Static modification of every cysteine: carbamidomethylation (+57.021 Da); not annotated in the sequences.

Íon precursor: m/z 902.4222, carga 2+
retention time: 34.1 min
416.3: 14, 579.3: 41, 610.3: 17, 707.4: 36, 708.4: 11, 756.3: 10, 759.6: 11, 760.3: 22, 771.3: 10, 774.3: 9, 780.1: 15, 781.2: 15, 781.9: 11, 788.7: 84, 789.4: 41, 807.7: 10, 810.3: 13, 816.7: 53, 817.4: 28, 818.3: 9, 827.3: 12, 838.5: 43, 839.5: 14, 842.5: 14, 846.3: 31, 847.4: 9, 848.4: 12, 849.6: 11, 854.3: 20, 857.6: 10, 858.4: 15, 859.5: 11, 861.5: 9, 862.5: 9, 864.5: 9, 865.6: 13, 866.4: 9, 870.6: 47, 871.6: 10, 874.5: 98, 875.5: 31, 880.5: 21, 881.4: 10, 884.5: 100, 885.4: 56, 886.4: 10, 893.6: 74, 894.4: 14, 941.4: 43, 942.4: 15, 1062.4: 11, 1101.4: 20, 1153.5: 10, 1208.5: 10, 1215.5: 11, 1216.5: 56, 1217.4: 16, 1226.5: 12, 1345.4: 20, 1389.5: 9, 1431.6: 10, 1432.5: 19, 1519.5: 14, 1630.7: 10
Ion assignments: 416.3 -> y3, 579.3 -> y4, 707.4 -> y5, 708.4 -> y5 isotope, 816.7 -> y13++, 846.3 -> b8-NH3, 847.4 -> b8-NH3 isotope, 854.3 -> y6, 893.6 -> p-H2O++, 941.4 -> y7, 942.4 -> y7 isotope, 1101.4 -> y8, 1208.5 -> b11-NH3, 1215.5 -> y9, 1431.6 -> y11
Putative peptide: TALSSENCSFQYQLR [very strong]
Modified residues: only the fixed ones
Matched intensity: 27%
Cleavages seen: 9 of 14
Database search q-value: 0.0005
Neutral mass: 1802.830 Da
Residues whose order the peaks leave open: T1-A2, L3-S4, S5-E6, Q13-R15

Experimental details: The sample: run type: standard; material: synthetic tryptic peptide pool. Note that the data were acquired on Orbitrap Fusion ETD with CID fragmentation. Expect fragment mass errors of up to 0.5 m/z. Origin: chemical peptide synthesis.